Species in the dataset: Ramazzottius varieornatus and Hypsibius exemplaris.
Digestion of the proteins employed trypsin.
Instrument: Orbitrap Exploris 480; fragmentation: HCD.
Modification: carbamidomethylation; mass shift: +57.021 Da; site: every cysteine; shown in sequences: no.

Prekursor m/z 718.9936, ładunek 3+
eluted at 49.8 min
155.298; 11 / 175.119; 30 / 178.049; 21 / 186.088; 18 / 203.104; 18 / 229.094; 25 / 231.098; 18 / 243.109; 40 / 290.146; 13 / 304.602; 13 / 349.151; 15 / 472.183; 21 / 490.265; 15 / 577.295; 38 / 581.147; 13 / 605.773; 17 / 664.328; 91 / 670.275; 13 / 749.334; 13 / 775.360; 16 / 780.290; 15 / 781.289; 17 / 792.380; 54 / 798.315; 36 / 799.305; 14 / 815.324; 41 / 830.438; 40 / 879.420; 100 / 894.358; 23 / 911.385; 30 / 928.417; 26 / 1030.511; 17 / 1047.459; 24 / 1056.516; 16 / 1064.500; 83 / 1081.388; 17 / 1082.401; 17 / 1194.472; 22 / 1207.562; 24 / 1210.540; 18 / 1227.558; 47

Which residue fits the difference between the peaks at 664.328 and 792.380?
The spacing comes out at 128.052. That corresponds to glutamine (Q), residue mass 128.059.

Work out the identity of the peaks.
y1 = 175.12 | y2 = 290.15 | y4 = 490.27 | y5 = 577.30 | y6 = 664.33 | y7 = 792.38 | y8 = 879.42 | y10 = 1064.50 | y11 = 1227.56 | b2 = 229.09 | b4 = 472.18 | b8 = 815.32 | b9 = 928.42 | y7-NH3 = 775.36 | y10-NH3 = 1047.46 | y11-NH3 = 1210.54 | y11-NH3^2 = 605.77 | b8-NH3 = 798.32 | b9-NH3 = 911.39 | int(QG) = 186.09 | int(YGQ) = 349.15

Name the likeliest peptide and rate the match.
- NNNEQGSAIYGQSQSSSLDR, probability 0.99

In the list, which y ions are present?
y1, y2, y4, y5, y6, y7, y8, y10 and y11.

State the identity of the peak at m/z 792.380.
mz=792.380; ion=y7; description=the last 7 residues (QSSSLDR), charge 1+

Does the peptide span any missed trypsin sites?
The peptide contains none.

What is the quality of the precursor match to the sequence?
Referenced to the computed m/z of 718.9931, the error is +0.7 ppm.